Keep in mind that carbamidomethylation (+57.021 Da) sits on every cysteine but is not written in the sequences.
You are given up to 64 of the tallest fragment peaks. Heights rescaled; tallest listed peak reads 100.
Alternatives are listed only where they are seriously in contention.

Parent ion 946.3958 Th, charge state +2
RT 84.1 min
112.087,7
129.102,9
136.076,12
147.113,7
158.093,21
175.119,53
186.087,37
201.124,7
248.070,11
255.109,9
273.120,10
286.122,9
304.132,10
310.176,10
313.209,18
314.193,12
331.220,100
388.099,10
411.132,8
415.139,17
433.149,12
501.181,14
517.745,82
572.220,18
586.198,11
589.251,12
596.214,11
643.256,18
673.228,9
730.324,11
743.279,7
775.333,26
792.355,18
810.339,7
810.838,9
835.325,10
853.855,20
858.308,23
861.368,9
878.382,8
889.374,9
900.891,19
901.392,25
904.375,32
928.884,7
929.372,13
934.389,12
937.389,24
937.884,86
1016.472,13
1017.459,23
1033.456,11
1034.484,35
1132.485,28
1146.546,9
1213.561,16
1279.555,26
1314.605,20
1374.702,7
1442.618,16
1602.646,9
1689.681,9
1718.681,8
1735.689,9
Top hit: NASCYFDIEWCDRR
Estimated probability: 0.99
Modified residues: only the fixed ones | Monoisotopic mass: 1890.7778 Da | Error: -0.4 ppm | Cleavages seen: 10 of 13 | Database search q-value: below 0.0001 | Species: Mus musculus
Fragment ions:
112.087 → imm R-NH3
136.076 → imm Y
158.093 → a2+
175.119 → y1+
186.087 → b2+
248.070 → SC internal
255.109 → b3-H2O+
273.120 → b3+
313.209 → y2-H2O+
314.193 → y2-NH3+
331.220 → y2+
411.132 → SCY internal
415.139 → b4-H2O+
433.149 → b4+
517.745 → y7++
586.198 → CYFD internal
589.251 → y4-NH3+
596.214 → b5+
730.324 → y10++
743.279 → b6+
775.333 → y5-NH3+
792.355 → y5+
810.339 → y11++
810.838 → y11++ M+1
853.855 → y12++
858.308 → b7+
889.374 → y13++
904.375 → y6-NH3+
937.389 → prec-H2O++
937.884 → prec-NH3++
1016.472 → y7-H2O+
1017.459 → y7-NH3+
1034.484 → y7+
1132.485 → y8-NH3+
1279.555 → y9-NH3+
1442.618 → y10-NH3+
1602.646 → y11-NH3+
1689.681 → y12-NH3+

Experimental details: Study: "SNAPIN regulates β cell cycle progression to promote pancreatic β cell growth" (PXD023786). The sample was sourced from Mus musculus. Recorded for this sample: strain: Min6; material: pancreatic beta cell line cells; treatment: anti-Flag pull-down; extract: Flag immunoprecipitation eluate. Protein digestion was performed with trypsin. Precursors were fragmented using HCD; instrument: Orbitrap Fusion Lumos.